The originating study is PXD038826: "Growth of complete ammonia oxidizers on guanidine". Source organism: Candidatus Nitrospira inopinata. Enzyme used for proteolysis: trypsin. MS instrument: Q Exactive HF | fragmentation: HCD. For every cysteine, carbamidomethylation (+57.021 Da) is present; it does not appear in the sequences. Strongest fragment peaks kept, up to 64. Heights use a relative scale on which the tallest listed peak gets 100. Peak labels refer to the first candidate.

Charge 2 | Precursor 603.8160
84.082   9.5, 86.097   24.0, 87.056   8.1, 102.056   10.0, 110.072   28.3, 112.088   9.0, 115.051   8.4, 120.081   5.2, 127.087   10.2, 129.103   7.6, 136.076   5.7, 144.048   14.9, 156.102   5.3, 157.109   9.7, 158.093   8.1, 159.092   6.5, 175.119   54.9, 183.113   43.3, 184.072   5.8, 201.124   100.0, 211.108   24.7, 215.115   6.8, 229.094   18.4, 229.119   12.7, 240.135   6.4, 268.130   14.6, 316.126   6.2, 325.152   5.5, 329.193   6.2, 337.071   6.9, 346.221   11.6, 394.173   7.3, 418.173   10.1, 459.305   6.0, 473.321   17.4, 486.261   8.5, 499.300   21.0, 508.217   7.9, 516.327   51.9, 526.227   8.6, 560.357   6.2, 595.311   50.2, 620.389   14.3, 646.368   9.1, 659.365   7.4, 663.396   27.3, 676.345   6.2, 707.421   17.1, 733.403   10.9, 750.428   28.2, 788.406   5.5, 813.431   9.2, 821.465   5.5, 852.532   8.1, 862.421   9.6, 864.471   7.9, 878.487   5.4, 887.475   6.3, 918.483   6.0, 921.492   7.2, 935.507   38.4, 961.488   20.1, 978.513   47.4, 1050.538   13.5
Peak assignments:
86.097: immonium L/I
87.056: immonium N
102.056: a(1)
112.088: immonium R-NH3
115.051: internal GG
120.081: immonium F
157.109: y(1)-H2O
158.093: y(1)-NH3
175.119: y(1)
201.124: a(2)
211.108: b(2)-H2O
229.094: internal GGN
229.119: b(2)
268.130: b(3)-H2O
316.126: internal GGNS
325.152: b(4)-H2O
329.193: y(2)-NH3
346.221: y(2)
459.305: y(3)
499.300: y(4)-NH3
516.327: y(4)
526.227: b(6)-H2O
646.368: y(5)-NH3
663.396: y(5)
733.403: y(6)-NH3
750.428: y(6)
864.471: y(7)
921.492: y(8)
961.488: y(9)-NH3
978.513: y(9)
Best hit: EVGGNSFGLK(carb)R
Match probability: 0.90
Also possible: none close
Modified residues: carbamylation on K10 | Formula: C51H83N17O17 | Calculated mass: 1205.6153 Da | Matched intensity: 58% | Bonds covered: 9 of 10 | Taxon: Candidatus Nitrospira | Neutral mass: 1205.617 Da